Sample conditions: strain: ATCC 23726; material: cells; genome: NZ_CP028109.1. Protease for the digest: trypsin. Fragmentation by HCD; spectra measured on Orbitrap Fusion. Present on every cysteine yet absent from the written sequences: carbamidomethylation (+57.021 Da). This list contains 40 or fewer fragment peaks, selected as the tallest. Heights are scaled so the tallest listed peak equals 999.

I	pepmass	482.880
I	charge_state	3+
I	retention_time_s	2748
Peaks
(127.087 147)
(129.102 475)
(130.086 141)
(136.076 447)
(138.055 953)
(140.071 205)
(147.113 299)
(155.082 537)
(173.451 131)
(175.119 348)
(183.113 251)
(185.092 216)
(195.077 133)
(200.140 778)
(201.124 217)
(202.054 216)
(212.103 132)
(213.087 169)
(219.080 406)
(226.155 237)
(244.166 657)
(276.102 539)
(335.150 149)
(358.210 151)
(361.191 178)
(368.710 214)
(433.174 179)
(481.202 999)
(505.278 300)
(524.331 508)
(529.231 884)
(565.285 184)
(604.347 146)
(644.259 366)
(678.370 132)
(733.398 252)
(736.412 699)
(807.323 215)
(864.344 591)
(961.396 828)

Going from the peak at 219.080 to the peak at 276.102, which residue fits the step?
The match is glycine (G): gap 57.022, residue mass 57.021.

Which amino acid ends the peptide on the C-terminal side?
It is arginine (R).

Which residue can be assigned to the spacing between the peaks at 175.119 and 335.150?
The step is 160.031; cysteine (C) with carbamidomethylation has residue mass 160.031 and matches it.

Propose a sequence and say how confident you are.
AM(+15.99)GLPPGYDGHCR
Reliability: high

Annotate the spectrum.
136.076: immonium Y | 155.082: b2-64 | 175.119: y1 | 212.103: b3-64 | 219.080: b2 | 276.102: b3 | 335.150: y2 | 433.174: int PGYD | 481.202: y8^2 | 529.231: y4 | 565.285: b6-18 | 644.259: y5 | 807.323: y6 | 864.344: y7 | 961.396: y8

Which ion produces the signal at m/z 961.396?
m/z 961.396: y8, the last 8 residues (PGYDGHCR), charge 1+.

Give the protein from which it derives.
Glutamate--tRNA ligase (gltX, Q8RDZ8), residues 128 to 140.